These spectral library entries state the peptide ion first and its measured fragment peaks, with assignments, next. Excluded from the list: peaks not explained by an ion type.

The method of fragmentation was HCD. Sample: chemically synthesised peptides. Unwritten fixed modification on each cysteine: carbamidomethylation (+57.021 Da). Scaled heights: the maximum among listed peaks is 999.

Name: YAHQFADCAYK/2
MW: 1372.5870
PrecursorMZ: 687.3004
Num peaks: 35
110.071 145 imm(H)
129.102 69 y1-H2O
130.086 44 y1-NH3
136.076 91 imm(Y)
147.113 116 y1
207.113 51 a2
209.103 31 int AH
235.107 26 b2
266.124 107 int HQ
310.175 96 y2
337.163 15 int AHQ
354.156 41 b3-H2O
372.166 296 b3
381.212 25 y3
500.225 147 b4
541.243 122 y4
561.245 16 y9-H2O++
561.741 20 y9-NH3++
570.250 999 y9++
605.770 164 y10++
619.300 15 a5
647.292 62 b5
656.274 48 y5
678.783 145 prec-NH3++
718.332 24 b6
727.312 114 y6
833.363 54 b7
874.375 341 y7
984.421 37 y8-H2O
985.415 127 y8-NH3
993.386 43 b8
1002.433 253 y8
1064.421 90 b9
1139.489 45 y9
1227.491 70 b10
Confidence: 99%